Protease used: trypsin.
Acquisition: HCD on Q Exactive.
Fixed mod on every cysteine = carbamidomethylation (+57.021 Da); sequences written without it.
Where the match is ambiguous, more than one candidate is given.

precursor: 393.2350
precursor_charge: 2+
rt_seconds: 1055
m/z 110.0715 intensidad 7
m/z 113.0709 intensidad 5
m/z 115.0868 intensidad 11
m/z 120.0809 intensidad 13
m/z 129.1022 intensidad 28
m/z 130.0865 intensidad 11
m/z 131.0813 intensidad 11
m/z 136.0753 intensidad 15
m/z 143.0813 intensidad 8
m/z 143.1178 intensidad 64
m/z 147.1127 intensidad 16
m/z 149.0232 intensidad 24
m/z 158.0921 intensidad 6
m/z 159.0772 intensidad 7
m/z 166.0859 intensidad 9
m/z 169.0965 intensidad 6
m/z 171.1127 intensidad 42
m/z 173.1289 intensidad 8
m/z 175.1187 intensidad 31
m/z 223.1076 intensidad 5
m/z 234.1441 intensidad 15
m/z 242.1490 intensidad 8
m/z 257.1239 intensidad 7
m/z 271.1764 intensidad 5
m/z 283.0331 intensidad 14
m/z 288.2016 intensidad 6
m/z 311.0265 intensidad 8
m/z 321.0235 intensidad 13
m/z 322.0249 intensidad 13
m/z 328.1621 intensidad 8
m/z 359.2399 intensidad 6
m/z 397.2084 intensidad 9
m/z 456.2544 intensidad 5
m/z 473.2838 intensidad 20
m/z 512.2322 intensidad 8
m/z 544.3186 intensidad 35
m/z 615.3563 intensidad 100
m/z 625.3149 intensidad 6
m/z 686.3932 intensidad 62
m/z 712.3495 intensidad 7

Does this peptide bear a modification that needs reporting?
None to report.

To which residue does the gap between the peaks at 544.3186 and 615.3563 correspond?
The observed gap, 71.0377, agrees with the residue mass of alanine (A), 71.0371.

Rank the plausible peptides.
VAAANALR, 0.99

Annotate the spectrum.
615.3563 [y(6)]; 143.1178 [a(2)]; 686.3932 [y(7)]; 171.1127 [b(2)]; 544.3186 [y(5)]; 175.1187 [y(1)]; 473.2838 [y(4)]; 115.0868 [int. AA-CO]; 328.1621 [int. AAAN]; 143.0813 [int. AA]; 242.1490 [b(3)]; 257.1239 [int. AAN]; 158.0921 [y(1)-NH3]; 359.2399 [y(3)]; 288.2016 [y(2)]; 271.1764 [y(2)-NH3]; 456.2544 [y(4)-NH3]

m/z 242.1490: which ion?
mz=242.1490; ion=b(3); description=the first 3 residues (VAA), charge 1+

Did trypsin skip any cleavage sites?
No missed sites.